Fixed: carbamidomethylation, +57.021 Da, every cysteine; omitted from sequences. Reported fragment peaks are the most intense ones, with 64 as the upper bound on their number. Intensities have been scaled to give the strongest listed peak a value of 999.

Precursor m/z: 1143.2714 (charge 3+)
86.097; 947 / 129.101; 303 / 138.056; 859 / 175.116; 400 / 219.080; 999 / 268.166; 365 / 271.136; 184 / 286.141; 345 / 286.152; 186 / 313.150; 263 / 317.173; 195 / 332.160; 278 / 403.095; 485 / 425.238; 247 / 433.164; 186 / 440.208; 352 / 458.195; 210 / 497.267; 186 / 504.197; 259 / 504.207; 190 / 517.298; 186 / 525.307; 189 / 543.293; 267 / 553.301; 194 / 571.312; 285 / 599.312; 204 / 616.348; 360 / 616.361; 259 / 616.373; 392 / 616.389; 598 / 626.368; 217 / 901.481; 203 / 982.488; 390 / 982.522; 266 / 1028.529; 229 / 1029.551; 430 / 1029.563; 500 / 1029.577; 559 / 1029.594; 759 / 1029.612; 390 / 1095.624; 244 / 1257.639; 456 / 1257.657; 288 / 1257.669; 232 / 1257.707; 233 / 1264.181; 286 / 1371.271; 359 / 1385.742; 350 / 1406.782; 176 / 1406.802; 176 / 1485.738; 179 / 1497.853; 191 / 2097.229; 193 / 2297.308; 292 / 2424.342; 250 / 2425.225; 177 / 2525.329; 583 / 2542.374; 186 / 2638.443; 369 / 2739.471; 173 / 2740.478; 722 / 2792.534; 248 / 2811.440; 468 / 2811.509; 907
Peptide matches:
1) AM[+15.9949]LGDIATLTGATVIAEEVGLKLDGAGLDVLGTAR, 0.90
Chemical formula: C148H255N39O51S; Precursor error: -10.4 ppm; Bonds covered: 12 of 34; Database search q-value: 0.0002; Precursor neutral mass: 3426.792 Da; Residues whose order the peaks leave open: A1-M2, G4-D5, T8-L21, L23-D24, G25-A26, G27-D29, L31-A34
Peak identities:
86.097; 947 (immonium L/I) / 129.101; 303 (unknown) / 138.056; 859 (unknown) / 175.116; 400 (y1) / 219.080; 999 (b2) / 268.166; 365 (unknown) / 271.136; 184 (unknown) / 286.141; 345 (unknown) / 286.152; 186 (unknown) / 313.150; 263 (unknown) / 317.173; 195 (unknown) / 332.160; 278 (b3) / 403.095; 485 (unknown) / 425.238; 247 (unknown) / 433.164; 186 (unknown) / 440.208; 352 (b5-CH4SO) / 458.195; 210 (unknown) / 497.267; 186 (unknown) / 504.197; 259 (unknown) / 504.207; 190 (b5) / 517.298; 186 (y5) / 525.307; 189 (unknown) / 543.293; 267 (unknown) / 553.301; 194 (unknown) / 571.312; 285 (unknown) / 599.312; 204 (unknown) / 616.348; 360 (unknown) / 616.361; 259 (unknown) / 616.373; 392 (y6) / 616.389; 598 (unknown) / 626.368; 217 (unknown) / 901.481; 203 (unknown) / 982.488; 390 (unknown) / 982.522; 266 (unknown) / 1028.529; 229 (unknown) / 1029.551; 430 (unknown) / 1029.563; 500 (y11) / 1029.577; 559 (unknown) / 1029.594; 759 (unknown) / 1029.612; 390 (unknown) / 1095.624; 244 (unknown) / 1257.639; 456 (unknown) / 1257.657; 288 (unknown) / 1257.669; 232 (y13) / 1257.707; 233 (unknown) / 1264.181; 286 (b26 2+) / 1371.271; 359 (unknown) / 1385.742; 350 (y14) / 1406.782; 176 (unknown) / 1406.802; 176 (unknown) / 1485.738; 179 (unknown) / 1497.853; 191 (unknown) / 2097.229; 193 (unknown) / 2297.308; 292 (unknown) / 2424.342; 250 (unknown) / 2425.225; 177 (unknown) / 2525.329; 583 (unknown) / 2542.374; 186 (unknown) / 2638.443; 369 (unknown) / 2739.471; 173 (unknown) / 2740.478; 722 (y28) / 2792.534; 248 (unknown) / 2811.440; 468 (unknown) / 2811.509; 907 (y29)

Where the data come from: The material is from Streptomyces globisporus. Sample conditions: material: mycelium; setting: rhizosphere isolate of wild medicinal plants; medium: ISP-4 broth; time: 3 days growth; extract: intracellular proteins, tryptic digest. The protein sample was treated with trypsin for digestion. MS/MS acquired on TripleTOF 5600.